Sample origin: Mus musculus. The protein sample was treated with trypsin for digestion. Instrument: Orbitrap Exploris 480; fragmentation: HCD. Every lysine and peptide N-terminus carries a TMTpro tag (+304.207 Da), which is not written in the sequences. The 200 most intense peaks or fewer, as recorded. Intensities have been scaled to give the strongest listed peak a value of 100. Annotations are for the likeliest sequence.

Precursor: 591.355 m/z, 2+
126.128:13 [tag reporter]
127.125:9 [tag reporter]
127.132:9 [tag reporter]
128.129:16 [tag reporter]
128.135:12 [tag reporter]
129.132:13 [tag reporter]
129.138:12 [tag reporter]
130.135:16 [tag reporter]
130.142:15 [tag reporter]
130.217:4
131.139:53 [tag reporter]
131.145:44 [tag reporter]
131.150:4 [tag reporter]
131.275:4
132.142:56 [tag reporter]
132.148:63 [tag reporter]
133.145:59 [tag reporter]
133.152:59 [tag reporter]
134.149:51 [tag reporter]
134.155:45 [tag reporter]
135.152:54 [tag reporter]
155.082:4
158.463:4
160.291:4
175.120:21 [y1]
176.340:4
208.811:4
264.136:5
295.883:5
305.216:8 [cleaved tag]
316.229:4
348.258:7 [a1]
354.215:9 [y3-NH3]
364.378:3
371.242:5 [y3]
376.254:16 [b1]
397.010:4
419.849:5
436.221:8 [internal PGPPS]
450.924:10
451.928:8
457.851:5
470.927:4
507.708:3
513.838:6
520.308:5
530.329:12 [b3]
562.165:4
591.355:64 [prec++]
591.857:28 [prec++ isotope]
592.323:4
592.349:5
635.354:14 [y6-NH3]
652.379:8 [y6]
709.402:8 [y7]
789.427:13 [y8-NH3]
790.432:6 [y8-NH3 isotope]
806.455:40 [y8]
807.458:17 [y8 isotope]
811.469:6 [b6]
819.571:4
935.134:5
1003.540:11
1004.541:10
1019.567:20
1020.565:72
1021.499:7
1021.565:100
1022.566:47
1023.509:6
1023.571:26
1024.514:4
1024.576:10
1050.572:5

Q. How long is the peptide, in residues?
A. Residues: 9.

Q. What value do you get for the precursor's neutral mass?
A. By the relation M = (m/z − 1.00728) × 2, M is 1180.695 Da.

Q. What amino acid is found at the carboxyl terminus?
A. That is arginine (R).

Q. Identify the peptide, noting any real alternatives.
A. APGPPSPVR
Match confidence: very high, 99%
Lower-ranked matches: nothing close

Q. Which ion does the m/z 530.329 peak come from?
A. At m/z 530.329 the ion is b3, which denotes the first 3 residues (APG), charge 1+.

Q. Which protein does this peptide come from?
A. IQ motif and Sec7 domain 2 (Iqsec2, A0A9L6KDT1), residues 8 to 16.